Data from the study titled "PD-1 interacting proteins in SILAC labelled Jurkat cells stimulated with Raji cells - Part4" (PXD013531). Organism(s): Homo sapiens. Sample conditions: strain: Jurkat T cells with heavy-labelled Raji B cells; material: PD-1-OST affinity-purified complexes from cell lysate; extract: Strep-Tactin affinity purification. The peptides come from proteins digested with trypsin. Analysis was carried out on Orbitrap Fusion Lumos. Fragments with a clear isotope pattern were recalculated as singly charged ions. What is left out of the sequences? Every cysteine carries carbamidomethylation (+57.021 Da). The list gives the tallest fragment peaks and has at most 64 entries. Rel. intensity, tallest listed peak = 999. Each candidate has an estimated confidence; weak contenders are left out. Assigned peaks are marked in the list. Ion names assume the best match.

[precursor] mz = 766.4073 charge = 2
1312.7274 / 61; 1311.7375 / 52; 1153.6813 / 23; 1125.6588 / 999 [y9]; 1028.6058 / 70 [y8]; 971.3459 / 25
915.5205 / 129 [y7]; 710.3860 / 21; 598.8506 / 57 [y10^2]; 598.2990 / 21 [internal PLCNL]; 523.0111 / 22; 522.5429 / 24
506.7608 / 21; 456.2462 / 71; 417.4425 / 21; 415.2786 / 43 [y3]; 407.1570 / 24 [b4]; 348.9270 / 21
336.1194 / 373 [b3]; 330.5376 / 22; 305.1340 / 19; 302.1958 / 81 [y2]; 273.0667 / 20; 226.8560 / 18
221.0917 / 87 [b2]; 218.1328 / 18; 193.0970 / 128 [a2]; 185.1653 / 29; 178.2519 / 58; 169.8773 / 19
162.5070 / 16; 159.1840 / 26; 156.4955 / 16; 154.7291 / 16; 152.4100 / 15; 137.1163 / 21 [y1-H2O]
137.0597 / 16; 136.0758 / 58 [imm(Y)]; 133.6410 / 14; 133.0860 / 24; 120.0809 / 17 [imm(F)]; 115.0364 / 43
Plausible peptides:
1. GYDAPLCNLLLFK[Label:13C(6)15N(2)], secure
Chemical formula: C65[13C]6H110N14[15N]2O19S
Calculated mass: 1530.7996 Da
Matched intensity: 74%
Backbone bonds with an ion: 7 of 12
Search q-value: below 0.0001
Protein match: Long-chain-fatty-acid--CoA ligase 4 (ACSL4, O60488)
Location: 414-426
Measured neutral mass: 1530.800 Da
Residues whose order the peaks leave open: G1-Y2, C7-L10, F12-K13